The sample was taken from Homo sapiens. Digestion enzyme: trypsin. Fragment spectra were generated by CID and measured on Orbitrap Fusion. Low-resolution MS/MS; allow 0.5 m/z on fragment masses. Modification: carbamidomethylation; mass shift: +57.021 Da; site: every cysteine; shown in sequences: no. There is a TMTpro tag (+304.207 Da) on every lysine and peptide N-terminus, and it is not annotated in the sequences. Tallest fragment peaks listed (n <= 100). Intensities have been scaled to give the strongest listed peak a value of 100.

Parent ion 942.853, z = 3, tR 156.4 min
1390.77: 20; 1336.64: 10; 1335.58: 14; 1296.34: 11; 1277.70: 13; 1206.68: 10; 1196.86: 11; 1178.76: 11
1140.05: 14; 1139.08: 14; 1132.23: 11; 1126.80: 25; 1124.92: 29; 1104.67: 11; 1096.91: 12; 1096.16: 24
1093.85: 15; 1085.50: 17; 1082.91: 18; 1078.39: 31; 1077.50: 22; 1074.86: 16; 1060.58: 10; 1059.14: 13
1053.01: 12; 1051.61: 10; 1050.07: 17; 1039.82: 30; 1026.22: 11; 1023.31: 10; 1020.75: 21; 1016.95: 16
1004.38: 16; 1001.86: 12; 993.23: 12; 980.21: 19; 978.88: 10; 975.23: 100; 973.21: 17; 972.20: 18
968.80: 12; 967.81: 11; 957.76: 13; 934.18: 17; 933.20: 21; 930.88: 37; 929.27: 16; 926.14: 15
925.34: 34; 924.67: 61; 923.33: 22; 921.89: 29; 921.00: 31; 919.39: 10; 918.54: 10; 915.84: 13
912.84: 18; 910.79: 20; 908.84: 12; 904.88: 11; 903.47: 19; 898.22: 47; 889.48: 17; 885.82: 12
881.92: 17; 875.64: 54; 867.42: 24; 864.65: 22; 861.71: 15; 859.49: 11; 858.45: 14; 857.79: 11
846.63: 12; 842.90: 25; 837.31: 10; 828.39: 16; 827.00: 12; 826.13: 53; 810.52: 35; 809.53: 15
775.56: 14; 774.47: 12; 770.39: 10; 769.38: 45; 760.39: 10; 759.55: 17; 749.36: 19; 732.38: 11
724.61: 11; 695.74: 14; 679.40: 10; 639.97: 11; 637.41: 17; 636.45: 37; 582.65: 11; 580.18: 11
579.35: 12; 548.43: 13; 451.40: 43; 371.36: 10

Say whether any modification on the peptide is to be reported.
None to report.

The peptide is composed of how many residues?
Residues: 20.

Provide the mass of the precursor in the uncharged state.
Computed: 2825.537 Da. Method: (m/z − 1.00728) × 3.

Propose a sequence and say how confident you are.
ECDGLVDALIFIVQAEIGQK (confidence 99%)

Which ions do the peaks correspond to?
y1 at 451.40, y2 at 579.35, y3 at 636.45, y7 at 1077.50, y11^2 at 775.56, y14^2 at 925.34, b9 at 1277.70, b10 at 1390.77, b11^2 at 769.38, b12^2 at 826.13, b13^2 at 875.64, b16^2 at 1039.82, b17^2 at 1096.16, b18^2 at 1124.92, b14-H2O^2 at 930.88, y3 M+1 at 637.41

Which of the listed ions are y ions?
y1, y2, y3, y7, y11 and y14.

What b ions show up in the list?
b9, b10, b11, b12, b13, b16, b17 and b18.

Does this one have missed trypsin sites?
There are none.